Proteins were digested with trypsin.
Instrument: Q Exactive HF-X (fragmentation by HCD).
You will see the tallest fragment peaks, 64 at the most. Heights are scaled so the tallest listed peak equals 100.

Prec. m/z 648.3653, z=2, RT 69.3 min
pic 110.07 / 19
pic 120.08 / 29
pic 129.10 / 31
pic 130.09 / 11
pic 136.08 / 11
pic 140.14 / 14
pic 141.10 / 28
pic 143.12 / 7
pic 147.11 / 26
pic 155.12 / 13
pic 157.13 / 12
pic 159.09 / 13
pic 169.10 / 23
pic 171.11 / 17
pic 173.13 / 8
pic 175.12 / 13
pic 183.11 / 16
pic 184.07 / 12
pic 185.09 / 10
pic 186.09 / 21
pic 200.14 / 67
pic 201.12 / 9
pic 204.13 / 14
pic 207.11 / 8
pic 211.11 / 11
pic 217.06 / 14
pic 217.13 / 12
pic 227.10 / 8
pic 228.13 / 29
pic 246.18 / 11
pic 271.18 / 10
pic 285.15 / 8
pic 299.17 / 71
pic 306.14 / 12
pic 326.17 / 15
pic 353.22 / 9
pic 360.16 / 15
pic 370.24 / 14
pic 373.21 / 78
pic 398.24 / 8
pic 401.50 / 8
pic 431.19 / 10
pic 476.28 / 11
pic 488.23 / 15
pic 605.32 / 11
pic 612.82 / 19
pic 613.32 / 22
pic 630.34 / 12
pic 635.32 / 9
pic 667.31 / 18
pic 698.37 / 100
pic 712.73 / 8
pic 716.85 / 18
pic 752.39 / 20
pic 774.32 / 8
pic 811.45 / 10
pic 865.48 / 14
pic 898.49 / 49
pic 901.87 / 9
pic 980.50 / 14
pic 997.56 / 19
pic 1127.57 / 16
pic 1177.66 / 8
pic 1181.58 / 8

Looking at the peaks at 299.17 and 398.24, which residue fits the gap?
Peak-to-peak difference 99.07; matches valine (V), residue mass 99.07.

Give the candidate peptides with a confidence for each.
* IGQVSIPIDPEK 99%

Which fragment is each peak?
129.10: y1-H2O | 130.09: y1-NH3 | 143.12: a2 | 147.11: y1 | 171.11: b2 | 271.18: a3 | 285.15: int(GQV) | 299.17: b3 | 326.17: int(PID) | 370.24: a4 | 373.21: y3 | 398.24: b4 | 488.23: y4 | 698.37: y6 | 811.45: y7 | 898.49: y8 | 997.56: y9